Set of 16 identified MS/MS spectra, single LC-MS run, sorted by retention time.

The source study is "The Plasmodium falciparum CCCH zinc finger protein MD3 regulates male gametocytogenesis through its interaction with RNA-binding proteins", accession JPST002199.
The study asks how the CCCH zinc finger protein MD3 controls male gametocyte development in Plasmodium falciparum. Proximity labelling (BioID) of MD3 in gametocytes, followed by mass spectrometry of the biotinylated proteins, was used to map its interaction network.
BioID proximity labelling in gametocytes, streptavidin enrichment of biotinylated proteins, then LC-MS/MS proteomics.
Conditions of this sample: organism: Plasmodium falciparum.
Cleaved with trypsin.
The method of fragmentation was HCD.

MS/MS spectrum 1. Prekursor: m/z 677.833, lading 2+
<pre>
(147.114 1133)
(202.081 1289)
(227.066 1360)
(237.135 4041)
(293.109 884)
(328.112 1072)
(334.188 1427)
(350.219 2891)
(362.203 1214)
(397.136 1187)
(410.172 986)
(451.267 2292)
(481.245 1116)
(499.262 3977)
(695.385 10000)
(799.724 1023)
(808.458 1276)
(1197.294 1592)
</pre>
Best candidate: EDTSNIPVHTNK (0.90)
Elemental formula: C56H91N17O22
Monoisotopic mass: 1353.6525 Da
Backbone bonds with an ion: 5 of 11
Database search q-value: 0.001
Precursor neutral mass: 1353.651 Da
Peaks accounted for: {"147.114": "y1", "202.081": "int(SN)", "227.066": "b2-18", "237.135": "int(VH)", "328.112": "b3-18", "334.188": "int(PVH)", "362.203": "y3", "481.245": "y4-18", "499.262": "y4", "695.385": "y6", "808.458": "y7"}

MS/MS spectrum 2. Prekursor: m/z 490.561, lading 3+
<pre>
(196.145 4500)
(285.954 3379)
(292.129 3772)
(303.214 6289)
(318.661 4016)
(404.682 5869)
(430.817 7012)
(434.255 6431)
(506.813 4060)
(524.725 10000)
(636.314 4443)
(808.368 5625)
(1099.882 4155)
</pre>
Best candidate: QLYQEGDSDMKR (0.90)
Elemental formula: C60H96N18O23S
Monoisotopic mass: 1468.6616 Da
Backbone bonds with an ion: 4 of 11
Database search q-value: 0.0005
Precursor neutral mass: 1468.661 Da
Peaks accounted for: {"292.129": "int(YQ)", "303.214": "y2", "318.661": "y5^2+", "404.682": "y7^2+", "434.255": "y3", "524.725": "y9-17^2+", "636.314": "y5", "808.368": "y7"}

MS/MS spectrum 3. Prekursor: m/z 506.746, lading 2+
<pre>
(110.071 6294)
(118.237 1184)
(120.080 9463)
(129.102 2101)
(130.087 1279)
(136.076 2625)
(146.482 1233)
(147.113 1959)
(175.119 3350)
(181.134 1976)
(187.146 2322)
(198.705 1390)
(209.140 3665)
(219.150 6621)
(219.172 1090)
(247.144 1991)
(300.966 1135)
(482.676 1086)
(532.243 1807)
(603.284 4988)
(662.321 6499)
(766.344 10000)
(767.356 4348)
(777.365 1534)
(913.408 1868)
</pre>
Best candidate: VFYANNER (0.99)
Elemental formula: C45H65N13O14
Monoisotopic mass: 1011.4774 Da
Backbone bonds with an ion: 5 of 7
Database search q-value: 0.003
Precursor neutral mass: 1011.477 Da
Peaks accounted for: {"120.080": "imm. F", "136.076": "imm. Y", "175.119": "y1", "219.150": "a2", "247.144": "b2", "532.243": "y4", "603.284": "y5", "766.344": "y6", "913.408": "y7"}

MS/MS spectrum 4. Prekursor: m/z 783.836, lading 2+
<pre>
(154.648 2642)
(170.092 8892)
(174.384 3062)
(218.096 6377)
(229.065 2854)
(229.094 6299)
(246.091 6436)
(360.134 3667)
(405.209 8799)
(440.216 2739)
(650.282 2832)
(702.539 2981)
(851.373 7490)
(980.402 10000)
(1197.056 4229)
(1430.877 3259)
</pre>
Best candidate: NMNNLESNNMSGNK (0.90)
Elemental formula: C59H99N21O25S2
Monoisotopic mass: 1565.6562 Da
Backbone bonds with an ion: 6 of 13
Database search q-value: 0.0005
Precursor neutral mass: 1565.657 Da
Peaks accounted for: {"218.096": "a2", "229.065": "b2-17", "229.094": "int(NN)", "246.091": "b2", "360.134": "b3", "405.209": "y4", "650.282": "y6", "851.373": "y8", "980.402": "y9"}

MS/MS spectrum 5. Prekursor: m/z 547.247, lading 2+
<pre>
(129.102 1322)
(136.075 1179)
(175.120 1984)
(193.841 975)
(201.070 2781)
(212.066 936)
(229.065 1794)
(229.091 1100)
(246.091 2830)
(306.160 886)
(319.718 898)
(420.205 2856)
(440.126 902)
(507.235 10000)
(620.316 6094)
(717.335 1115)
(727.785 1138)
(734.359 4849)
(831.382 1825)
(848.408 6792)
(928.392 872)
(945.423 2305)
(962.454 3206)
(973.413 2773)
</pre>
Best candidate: MNNNLSNMR (0.99)
Elemental formula: C41H72N16O15S2
Monoisotopic mass: 1092.4804 Da
Backbone bonds with an ion: 8 of 8
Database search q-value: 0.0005
Precursor neutral mass: 1092.479 Da
Peaks accounted for: {"175.120": "y1", "229.065": "b2-17", "246.091": "b2", "306.160": "y2", "420.205": "y3", "507.235": "y4", "620.316": "y5", "717.335": "y6-17", "734.359": "y6", "831.382": "y7-17", "848.408": "y7", "945.423": "y8-17", "962.454": "y8"}

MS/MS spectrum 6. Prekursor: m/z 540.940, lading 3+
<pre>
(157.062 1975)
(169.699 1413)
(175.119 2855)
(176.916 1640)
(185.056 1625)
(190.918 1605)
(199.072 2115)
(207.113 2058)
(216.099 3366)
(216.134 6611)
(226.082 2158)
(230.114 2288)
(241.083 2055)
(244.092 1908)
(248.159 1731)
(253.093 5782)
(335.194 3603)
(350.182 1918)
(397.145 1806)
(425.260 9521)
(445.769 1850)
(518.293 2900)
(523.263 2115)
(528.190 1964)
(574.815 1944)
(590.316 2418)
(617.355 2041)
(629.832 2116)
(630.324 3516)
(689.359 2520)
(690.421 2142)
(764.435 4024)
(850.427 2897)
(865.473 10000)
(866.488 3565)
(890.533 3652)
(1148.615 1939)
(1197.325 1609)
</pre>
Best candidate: NETQEESLNKLSTK (0.90)
Elemental formula: C66H113N19O28
Monoisotopic mass: 1619.8002 Da
Backbone bonds with an ion: 6 of 13
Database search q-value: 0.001
Precursor neutral mass: 1619.798 Da
Peaks accounted for: {"216.099": "a2", "226.082": "b2-18", "244.092": "b2", "248.159": "y2", "335.194": "y3", "445.769": "y8^2+", "574.815": "y10^2+", "629.832": "y11-18^2+", "630.324": "y11-17^2+", "689.359": "y12^2+", "690.421": "y6", "890.533": "y8", "1148.615": "y10"}
Probably co-isolated: DHSGMNQPYIDSQK (3+), giving b2 253.093, b4 397.145, b5 528.190, y5 590.316, y7 850.427

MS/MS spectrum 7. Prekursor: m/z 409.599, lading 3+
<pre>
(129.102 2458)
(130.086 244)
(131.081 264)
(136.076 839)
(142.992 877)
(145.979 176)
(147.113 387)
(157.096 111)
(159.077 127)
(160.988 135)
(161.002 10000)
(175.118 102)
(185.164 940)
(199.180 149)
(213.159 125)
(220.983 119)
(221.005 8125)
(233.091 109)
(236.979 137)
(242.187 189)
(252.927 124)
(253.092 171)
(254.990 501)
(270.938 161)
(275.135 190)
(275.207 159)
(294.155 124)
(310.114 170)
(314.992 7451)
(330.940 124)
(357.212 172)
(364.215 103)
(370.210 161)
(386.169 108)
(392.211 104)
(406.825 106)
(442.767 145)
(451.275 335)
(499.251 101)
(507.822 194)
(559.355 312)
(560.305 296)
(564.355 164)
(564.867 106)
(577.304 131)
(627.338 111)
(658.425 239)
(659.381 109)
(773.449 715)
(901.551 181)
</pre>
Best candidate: VILKDVGNIKK (0.90)
Elemental formula: C56H103N15O15
Monoisotopic mass: 1225.7758 Da
Backbone bonds with an ion: 8 of 10
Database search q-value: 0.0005
Precursor neutral mass: 1225.775 Da
Peaks accounted for: {"129.102": "y1-18", "130.086": "y1-17", "147.113": "y1", "185.164": "a2", "213.159": "b2", "275.207": "y2", "442.767": "y8-17^2+", "451.275": "y8^2+", "507.822": "y9^2+", "559.355": "y5", "564.355": "y10^2+", "658.425": "y6", "773.449": "y7", "901.551": "y8"}

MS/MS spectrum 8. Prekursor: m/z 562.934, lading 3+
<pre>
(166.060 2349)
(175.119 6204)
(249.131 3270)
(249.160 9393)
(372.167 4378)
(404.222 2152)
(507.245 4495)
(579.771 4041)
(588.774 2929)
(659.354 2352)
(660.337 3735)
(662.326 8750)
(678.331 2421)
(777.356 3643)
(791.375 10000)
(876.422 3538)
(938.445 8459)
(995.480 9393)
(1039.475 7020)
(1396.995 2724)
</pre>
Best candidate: LYAYHTFNGSEQTR (0.90)
Elemental formula: C75H107N21O24
Monoisotopic mass: 1685.7798 Da
Backbone bonds with an ion: 6 of 13
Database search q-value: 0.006
Precursor neutral mass: 1685.780 Da
Peaks accounted for: {"175.119": "y1", "249.160": "a2", "372.167": "int(AYH)", "404.222": "y3", "579.771": "y10-18^2+", "588.774": "y10^2+", "791.375": "y7", "938.445": "y8", "1039.475": "y9"}

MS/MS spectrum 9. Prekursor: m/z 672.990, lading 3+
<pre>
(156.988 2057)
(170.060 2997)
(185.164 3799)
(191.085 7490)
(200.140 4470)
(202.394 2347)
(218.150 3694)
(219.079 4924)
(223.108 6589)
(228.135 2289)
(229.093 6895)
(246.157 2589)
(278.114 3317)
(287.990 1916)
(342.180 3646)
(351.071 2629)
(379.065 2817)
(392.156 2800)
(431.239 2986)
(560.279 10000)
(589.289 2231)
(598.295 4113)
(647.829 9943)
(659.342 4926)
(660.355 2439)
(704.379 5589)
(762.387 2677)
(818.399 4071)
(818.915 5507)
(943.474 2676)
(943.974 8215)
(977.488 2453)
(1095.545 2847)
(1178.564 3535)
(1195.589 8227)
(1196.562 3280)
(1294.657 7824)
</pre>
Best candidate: MSYNNIVTNNRNYNTAK (0.90)
Elemental formula: C84H133N27O29S
Monoisotopic mass: 2015.9483 Da
Backbone bonds with an ion: 7 of 16
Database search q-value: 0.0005
Precursor neutral mass: 2015.948 Da
Peaks accounted for: {"191.085": "a2", "200.140": "y2-18", "218.150": "y2", "219.079": "b2", "342.180": "int(NNI)", "392.156": "int(YNN)", "589.289": "y10-18^2+", "598.295": "y10^2+", "647.829": "y11^2+", "704.379": "y12^2+", "818.399": "y14^2+", "943.474": "y16^2+", "1178.564": "y10-17", "1195.589": "y10", "1294.657": "y11"}

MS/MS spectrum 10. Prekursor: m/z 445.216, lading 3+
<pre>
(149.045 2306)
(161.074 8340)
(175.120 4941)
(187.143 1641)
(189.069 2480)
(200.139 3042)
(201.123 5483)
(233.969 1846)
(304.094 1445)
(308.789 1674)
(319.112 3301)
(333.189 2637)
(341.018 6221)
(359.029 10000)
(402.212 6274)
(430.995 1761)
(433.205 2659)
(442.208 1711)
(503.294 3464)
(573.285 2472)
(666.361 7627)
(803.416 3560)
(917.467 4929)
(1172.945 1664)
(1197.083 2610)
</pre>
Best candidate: GMDINHYNTIR (0.99)
Elemental formula: C56H88N18O18S
Monoisotopic mass: 1332.6245 Da
Backbone bonds with an ion: 7 of 10
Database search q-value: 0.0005
Precursor neutral mass: 1332.626 Da
Peaks accounted for: {"161.074": "a2", "175.120": "y1", "189.069": "b2", "304.094": "b3", "402.212": "y6^2+", "503.294": "y4", "573.285": "y9^2+", "666.361": "y5", "803.416": "y6", "917.467": "y7"}

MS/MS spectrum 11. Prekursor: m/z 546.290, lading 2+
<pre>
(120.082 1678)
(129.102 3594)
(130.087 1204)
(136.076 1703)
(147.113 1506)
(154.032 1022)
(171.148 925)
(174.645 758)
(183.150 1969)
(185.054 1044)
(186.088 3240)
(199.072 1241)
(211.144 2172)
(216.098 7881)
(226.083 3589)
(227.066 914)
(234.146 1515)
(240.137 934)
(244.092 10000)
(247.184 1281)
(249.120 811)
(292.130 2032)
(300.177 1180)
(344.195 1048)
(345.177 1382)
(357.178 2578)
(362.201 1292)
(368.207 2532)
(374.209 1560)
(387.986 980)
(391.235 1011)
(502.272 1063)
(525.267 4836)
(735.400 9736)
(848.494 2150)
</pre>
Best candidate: NELPIYQSK (0.99)
Elemental formula: C49H78N12O16
Monoisotopic mass: 1090.5659 Da
Backbone bonds with an ion: 6 of 8
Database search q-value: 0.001
Precursor neutral mass: 1090.565 Da
Peaks accounted for: {"129.102": "y1-18", "130.087": "y1-17", "136.076": "imm. Y", "147.113": "y1", "183.150": "int(LP-28)", "211.144": "int(LP)", "216.098": "a2", "226.083": "b2-18", "227.066": "b2-17", "234.146": "y2", "244.092": "b2", "292.130": "int(YQ)", "344.195": "y3-18", "345.177": "y3-17", "357.178": "b3", "362.201": "y3", "368.207": "y6^2+", "374.209": "int(PIY)", "525.267": "y4", "735.400": "y6", "848.494": "y7"}

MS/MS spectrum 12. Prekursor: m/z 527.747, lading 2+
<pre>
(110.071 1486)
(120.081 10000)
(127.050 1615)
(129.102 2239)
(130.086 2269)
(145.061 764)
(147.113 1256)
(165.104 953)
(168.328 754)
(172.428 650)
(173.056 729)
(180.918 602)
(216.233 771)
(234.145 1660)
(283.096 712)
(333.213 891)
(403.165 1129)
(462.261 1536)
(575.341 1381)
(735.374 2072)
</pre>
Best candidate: GDFC[Carbamidomethyl]LEVSK (0.99)
Elemental formula: C45H71N11O16S
Monoisotopic mass: 1053.4801 Da
Backbone bonds with an ion: 7 of 8
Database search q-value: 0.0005
Precursor neutral mass: 1053.479 Da
Peaks accounted for: {"120.081": "imm. F", "129.102": "y1-18", "130.086": "y1-17", "145.061": "a2", "147.113": "y1", "173.056": "b2", "234.145": "y2", "333.213": "y3", "403.165": "int(C[Carbamidomethyl]LE)", "462.261": "y4", "575.341": "y5", "735.374": "y6"}

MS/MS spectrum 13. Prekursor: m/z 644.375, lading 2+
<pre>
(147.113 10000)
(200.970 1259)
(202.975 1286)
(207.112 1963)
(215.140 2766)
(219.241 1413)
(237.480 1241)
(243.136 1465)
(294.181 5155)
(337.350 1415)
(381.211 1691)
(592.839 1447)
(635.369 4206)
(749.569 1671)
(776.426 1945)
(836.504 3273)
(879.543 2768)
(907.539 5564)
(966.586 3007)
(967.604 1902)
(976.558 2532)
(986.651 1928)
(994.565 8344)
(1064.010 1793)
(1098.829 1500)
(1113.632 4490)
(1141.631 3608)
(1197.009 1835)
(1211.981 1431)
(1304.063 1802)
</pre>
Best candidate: EIIRPNIASFK (0.99)
Elemental formula: C59H98N16O16
Monoisotopic mass: 1286.7347 Da
Backbone bonds with an ion: 6 of 10
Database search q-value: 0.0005
Precursor neutral mass: 1286.735 Da
Peaks accounted for: {"147.113": "y1", "215.140": "a2", "243.136": "b2", "294.181": "y2", "381.211": "y3", "635.369": "precursor-18^2+", "776.426": "y7", "836.504": "b7", "879.543": "a8", "907.539": "b8", "976.558": "b9-18", "994.565": "b9", "1141.631": "b10"}

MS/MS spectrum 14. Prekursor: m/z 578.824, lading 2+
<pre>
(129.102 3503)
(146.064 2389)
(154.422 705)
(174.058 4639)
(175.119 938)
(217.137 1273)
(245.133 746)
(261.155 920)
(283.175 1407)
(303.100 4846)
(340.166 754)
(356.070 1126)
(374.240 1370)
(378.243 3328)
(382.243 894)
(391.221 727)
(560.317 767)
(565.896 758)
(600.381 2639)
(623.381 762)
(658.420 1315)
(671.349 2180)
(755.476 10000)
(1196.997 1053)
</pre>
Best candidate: [Acetyl]-MEVPGKVIGGK (0.99)
Elemental formula: C51H89N13O15S
Monoisotopic mass: 1155.6322 Da
Backbone bonds with an ion: 6 of 10
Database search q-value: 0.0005
Precursor neutral mass: 1155.633 Da
Peaks accounted for: {"129.102": "y1-18", "146.064": "a1", "174.058": "b1", "261.155": "y3", "283.175": "int(PGK)", "303.100": "b2", "374.240": "y4", "378.243": "y8^2+", "382.243": "int(VPGK)", "658.420": "y7", "755.476": "y8"}

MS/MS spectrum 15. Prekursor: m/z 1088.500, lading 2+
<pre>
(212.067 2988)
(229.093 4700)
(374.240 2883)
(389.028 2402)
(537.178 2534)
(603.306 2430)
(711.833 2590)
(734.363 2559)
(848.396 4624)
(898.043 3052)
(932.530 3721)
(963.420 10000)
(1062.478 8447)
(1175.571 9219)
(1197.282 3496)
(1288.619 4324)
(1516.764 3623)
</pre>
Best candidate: NNSTNENNILVDNMNDNLK (0.99)
Elemental formula: C86H142N28O36S
Monoisotopic mass: 2174.9862 Da
Backbone bonds with an ion: 9 of 18
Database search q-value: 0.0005
Precursor neutral mass: 2174.985 Da
Peaks accounted for: {"212.067": "b2-17", "229.093": "b2", "374.240": "y3", "603.306": "y5", "734.363": "y6", "848.396": "y7", "963.420": "y8", "1062.478": "y9", "1175.571": "y10", "1516.764": "y13"}

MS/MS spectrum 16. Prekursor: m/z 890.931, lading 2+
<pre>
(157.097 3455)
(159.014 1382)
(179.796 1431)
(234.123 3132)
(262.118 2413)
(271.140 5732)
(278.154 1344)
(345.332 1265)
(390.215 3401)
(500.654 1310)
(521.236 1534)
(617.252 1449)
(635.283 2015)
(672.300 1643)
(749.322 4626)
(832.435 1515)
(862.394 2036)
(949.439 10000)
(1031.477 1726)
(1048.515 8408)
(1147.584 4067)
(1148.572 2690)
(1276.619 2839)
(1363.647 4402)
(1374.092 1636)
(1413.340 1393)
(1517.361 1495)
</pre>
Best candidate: GVNFSEVVSLNNNEMK (0.99)
Elemental formula: C75H121N21O27S
Monoisotopic mass: 1779.8461 Da
Backbone bonds with an ion: 12 of 15
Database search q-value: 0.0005
Precursor neutral mass: 1779.847 Da
Peaks accounted for: {"157.097": "b2", "234.123": "int(NF-28)", "262.118": "int(NF)", "271.140": "b3", "278.154": "y2", "521.236": "y4", "617.252": "b6-17", "635.283": "y5", "749.322": "y6", "832.435": "b8", "862.394": "y7", "949.439": "y8", "1031.477": "y9-17", "1048.515": "y9", "1147.584": "y10", "1276.619": "y11", "1363.647": "y12"}